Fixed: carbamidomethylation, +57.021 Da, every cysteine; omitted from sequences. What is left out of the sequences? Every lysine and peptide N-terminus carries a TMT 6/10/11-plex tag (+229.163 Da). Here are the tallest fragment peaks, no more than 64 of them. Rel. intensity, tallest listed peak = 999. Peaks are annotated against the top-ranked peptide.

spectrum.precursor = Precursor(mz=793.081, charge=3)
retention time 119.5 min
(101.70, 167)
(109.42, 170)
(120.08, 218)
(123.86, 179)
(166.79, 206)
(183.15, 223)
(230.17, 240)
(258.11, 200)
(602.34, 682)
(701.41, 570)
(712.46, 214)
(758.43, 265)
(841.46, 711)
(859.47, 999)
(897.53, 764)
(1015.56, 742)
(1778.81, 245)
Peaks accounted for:
- 602.34: b4
- 701.41: b5
- 758.43: b6
- 859.47: b7
- 1015.56: b9
- 841.46: b7-H2O
- 258.11: internal QE
- 120.08: imm F
- 230.17: tag ion
Ranked matches:
#1 VEGSVGTVGISNFAQEALGDVV: 0.60
Neutral mass: 2376.221 Da

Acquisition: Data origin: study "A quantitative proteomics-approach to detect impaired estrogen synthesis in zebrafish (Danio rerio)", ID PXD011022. The sample analysed here came from Danio rerio. Proteins were proteolysed with trypsin. Measured on Q Exactive.